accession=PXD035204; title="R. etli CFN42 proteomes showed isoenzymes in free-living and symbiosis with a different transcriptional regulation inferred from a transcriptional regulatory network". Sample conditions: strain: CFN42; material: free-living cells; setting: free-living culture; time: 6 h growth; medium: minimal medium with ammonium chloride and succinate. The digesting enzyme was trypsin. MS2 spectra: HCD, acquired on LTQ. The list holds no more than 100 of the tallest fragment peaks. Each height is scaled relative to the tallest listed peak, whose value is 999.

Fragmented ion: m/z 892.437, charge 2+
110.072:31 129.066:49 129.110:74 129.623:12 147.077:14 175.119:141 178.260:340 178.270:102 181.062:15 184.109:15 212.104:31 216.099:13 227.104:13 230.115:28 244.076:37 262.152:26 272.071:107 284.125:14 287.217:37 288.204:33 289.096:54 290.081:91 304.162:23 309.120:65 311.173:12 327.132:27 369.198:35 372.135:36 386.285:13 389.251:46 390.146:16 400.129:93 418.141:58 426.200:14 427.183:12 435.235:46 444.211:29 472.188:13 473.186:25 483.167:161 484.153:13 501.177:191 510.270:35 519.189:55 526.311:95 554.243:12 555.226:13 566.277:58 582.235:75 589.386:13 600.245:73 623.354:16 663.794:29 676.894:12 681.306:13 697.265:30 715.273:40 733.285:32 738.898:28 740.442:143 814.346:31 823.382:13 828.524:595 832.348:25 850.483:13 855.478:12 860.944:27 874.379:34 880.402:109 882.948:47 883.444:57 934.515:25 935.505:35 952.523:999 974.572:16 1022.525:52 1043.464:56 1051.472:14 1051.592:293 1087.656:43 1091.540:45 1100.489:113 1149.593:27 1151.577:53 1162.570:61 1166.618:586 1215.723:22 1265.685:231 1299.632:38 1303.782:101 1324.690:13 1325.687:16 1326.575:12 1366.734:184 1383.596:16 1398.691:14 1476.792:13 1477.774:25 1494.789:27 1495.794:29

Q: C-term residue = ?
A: Arginine (R)

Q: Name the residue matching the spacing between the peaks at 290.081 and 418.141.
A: The interval measures 128.060 and matches glutamine (Q), residue mass 128.059.

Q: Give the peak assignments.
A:
110.072 immonium H
175.119 y1
212.104 internal QT-H2O
230.115 internal QT
272.071 b2-H2O
288.204 y2
289.096 internal C[Carbamidomethyl]Q
290.081 b2
389.251 y3
390.146 a3
400.129 b3-H2O
418.141 b3
427.183 internal DVPD
444.211 internal QTVD
501.177 b4-H2O
519.189 b4
526.311 y4
600.245 b5-H2O
715.273 b6-H2O
733.285 b6
738.898 y13-H2O 2+
740.442 y6
814.346 b7-H2O
832.348 b7
855.478 y7
934.515 y8-H2O
935.505 y8-NH3
952.523 y8
1051.592 y9
1149.593 y10-NH3
1166.618 y10
1265.685 y11
1366.734 y12
1476.792 y13-H2O
1477.774 y13-NH3
1494.789 y13
1495.794 y13 isotope

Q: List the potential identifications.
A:
* EC[Carbamidomethyl]QTVDVPDTIHTLR [firm, 99%]
Looks chimeric with: GNDDGPEGYGAADMPYR/2 at m/z 892.86, with y3 435.235, y4 566.277, y5 681.306, y7 823.382, y8 880.402, y9 1043.464, y10 1100.489, y12 1326.575, y13 1383.596